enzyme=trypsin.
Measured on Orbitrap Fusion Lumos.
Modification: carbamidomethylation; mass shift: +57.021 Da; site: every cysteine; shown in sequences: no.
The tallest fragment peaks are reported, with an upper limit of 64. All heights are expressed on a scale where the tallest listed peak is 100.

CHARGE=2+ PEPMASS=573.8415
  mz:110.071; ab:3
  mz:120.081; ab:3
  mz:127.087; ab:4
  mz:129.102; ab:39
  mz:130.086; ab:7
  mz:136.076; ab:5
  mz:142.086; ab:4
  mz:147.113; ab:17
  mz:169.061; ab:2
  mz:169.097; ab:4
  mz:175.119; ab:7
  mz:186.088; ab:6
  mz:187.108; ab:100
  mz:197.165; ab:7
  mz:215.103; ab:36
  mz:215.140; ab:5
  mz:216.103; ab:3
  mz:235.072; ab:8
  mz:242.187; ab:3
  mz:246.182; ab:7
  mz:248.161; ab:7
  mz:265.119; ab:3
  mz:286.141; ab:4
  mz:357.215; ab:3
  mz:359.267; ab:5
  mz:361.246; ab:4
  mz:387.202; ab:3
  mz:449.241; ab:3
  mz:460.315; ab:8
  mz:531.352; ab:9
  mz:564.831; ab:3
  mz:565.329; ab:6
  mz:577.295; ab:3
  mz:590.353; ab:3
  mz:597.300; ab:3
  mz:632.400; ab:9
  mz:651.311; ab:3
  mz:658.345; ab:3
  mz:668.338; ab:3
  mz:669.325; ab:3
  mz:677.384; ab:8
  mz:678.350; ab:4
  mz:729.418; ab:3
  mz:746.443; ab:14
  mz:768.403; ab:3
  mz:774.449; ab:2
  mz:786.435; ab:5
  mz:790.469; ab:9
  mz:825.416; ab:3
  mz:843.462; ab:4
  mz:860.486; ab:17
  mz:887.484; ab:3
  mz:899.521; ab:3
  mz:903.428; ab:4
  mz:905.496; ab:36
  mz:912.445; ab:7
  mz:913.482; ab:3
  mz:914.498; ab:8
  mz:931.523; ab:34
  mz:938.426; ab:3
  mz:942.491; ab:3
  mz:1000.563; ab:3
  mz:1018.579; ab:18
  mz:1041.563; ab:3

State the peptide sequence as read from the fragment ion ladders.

At charge 2+, a precursor m/z of 573.8415 gives a neutral mass of 1145.668 Da.

From a start of water plus a proton (19.018), the y ions read from the C-terminal end:
y1 147.113: +128.095 = K
y2 248.161: +101.048 = T
y3 361.246: +113.085 = L/I
y5 590.353: +229.107 = a gap consistent with Q + T
y6 677.384: +87.031 = S
y7 790.469: +113.085 = L/I
y8 905.496: +115.027 = D
y9 1018.579: +113.083 = L/I
How far from the last y ion to MH+? 128.10 = K

b series | from N-terminus | start H+ (1.007):
b2 242.187: +241.180 = a gap consistent with K + L/I
b3 357.215: +115.028 = D
b? 786.435: +429.220 = an unread stretch
b? 899.521: +113.086 = L/I
b? 1000.563: +101.042 = T
The last b ion falls 128.10 short of MH+ minus water, which corresponds to K

These steps get as far as KLDLS[229.107]LTK, leaving the gaps open. Any L could be I.

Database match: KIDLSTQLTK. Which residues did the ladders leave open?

TQ accounts for the 229.107 gap (calc. 229.106).
The whole peptide comes to 1145.666 Da, against 1145.668 measured.

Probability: 0.99
Fragment matches:
- 129.10: y1-H2O
- 905.50: y8
- 1018.58: y9
- 147.11: y1
- 790.47: y7
- 677.38: y6
- 248.16: y2
- 130.09: y1-NH3
- 565.33: p-NH3^2
- 786.44: b7
- 361.25: y3
- 590.35: y5
- 899.52: b8
- 887.48: y8-H2O
- 242.19: b2
- 357.22: b3
- 564.83: p-H2O^2
- 1000.56: b9